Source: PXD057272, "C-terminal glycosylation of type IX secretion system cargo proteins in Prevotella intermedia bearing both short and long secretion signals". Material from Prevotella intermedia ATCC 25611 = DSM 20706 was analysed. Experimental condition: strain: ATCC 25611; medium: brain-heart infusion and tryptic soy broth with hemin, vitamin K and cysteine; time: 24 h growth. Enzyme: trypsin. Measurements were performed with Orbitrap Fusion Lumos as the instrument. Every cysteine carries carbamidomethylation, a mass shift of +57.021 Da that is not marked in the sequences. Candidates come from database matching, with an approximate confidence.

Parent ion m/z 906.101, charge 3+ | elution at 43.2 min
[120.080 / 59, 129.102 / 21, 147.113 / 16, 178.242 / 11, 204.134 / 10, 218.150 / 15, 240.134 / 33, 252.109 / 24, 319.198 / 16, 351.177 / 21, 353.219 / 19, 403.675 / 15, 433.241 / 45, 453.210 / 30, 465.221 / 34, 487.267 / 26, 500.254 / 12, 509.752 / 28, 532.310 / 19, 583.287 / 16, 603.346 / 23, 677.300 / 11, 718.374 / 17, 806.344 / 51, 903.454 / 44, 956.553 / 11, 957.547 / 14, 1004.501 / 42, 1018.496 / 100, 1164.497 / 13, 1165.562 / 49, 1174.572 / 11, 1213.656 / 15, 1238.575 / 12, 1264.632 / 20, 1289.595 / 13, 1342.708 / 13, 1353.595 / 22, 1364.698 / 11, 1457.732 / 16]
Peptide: NHVNPDEVLFVVDSM[Oxidation]TGQDAVNTAK - high
PTMs: oxidation on M15 | Chemical formula: C115H182N32O42S | Monoisotopic mass: 2715.2810 Da | Matched intensity: 79% | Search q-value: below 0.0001 | Species: Prevotella intermedia | Order not shown by the fragments: N1-H2, P5-D6, S14-M15, G17-Q18
Assignments: {"120.080": "imm. F", "129.102": "y_1-H2O", "147.113": "y_1", "218.150": "y_2", "252.109": "b_2", "319.198": "y_3", "351.177": "b_3", "403.675": "b_7^2", "433.241": "y_4", "453.210": "b_8^2", "465.221": "b_4", "509.752": "b_9^2", "532.310": "y_5", "583.287": "b_10^2", "603.346": "y_6", "677.300": "b_6", "718.374": "y_7", "806.344": "b_7", "903.454": "y_9", "1004.501": "y_10", "1018.496": "b_9", "1165.562": "b_10", "1174.572": "y_12-CH4SO", "1238.575": "y_12", "1264.632": "b_11", "1289.595": "y_13-CH4SO", "1353.595": "y_13"}